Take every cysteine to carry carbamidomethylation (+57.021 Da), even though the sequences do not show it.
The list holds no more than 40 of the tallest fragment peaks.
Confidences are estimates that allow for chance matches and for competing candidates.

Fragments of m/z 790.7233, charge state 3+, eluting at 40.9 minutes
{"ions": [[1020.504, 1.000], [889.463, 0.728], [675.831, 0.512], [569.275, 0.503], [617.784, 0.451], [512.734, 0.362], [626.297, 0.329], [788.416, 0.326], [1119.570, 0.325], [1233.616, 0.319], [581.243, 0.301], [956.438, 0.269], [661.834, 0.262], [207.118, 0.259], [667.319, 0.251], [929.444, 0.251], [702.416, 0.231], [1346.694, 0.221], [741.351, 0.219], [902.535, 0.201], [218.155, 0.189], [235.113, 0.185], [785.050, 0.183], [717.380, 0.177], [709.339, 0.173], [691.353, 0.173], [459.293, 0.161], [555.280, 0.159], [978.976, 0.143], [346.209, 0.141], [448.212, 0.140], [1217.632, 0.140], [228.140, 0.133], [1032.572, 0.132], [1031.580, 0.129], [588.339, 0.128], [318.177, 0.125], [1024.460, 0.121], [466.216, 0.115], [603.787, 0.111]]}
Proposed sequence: HRGDDKWELNVMTAEELQAK [99%]
Modifications: none; Precursor mass error: +2.0 ppm; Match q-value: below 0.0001; Taxon: Photorhabdus laumondii; Neutral mass: 2369.148 Da; Stretches of unproven order: H1-D4, Q18-K20
Ion assignments: 1020.504 (y9) | 889.463 (y8) | 675.831 (b11 2+) | 569.275 (b9 2+) | 617.784 (b10-NH3 2+) | 512.734 (b8 2+) | 626.297 (b10 2+) | 788.416 (y7) | 1119.570 (y10) | 1233.616 (y11) | 581.243 (b5) | 956.438 (b16 2+) | 667.319 (b11-NH3 2+) | 1346.694 (y12) | 741.351 (b12 2+) | 785.050 (precursor-NH3 3+) | 717.380 (y6) | 709.339 (b6) | 459.293 (y4) | 346.209 (y3) | 448.212 (b7 2+) | 588.339 (y5) | 1024.460 (b8) | 466.216 (b4)
Probably mixed in: AYEDAETVTGIINGK (2+, m/z 790.89): 318.177 (y3) | 702.416 (y7) | 902.535 (y9) | 1031.580 (y10) | 1217.632 (y12)

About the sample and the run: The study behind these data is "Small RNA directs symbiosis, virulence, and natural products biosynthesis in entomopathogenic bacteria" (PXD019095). The biological material was derived from Photorhabdus laumondii. The study examines how the Hfq-dependent small RNA ArcZ controls specialized metabolite production in entomopathogenic bacteria by base-pairing with the mRNA of the repressor HexA. Label-free proteomics of bacterial cell pellets was used alongside transcriptomics to describe the regulon. Enzyme: trypsin. For these measurements the instrument was Q Exactive.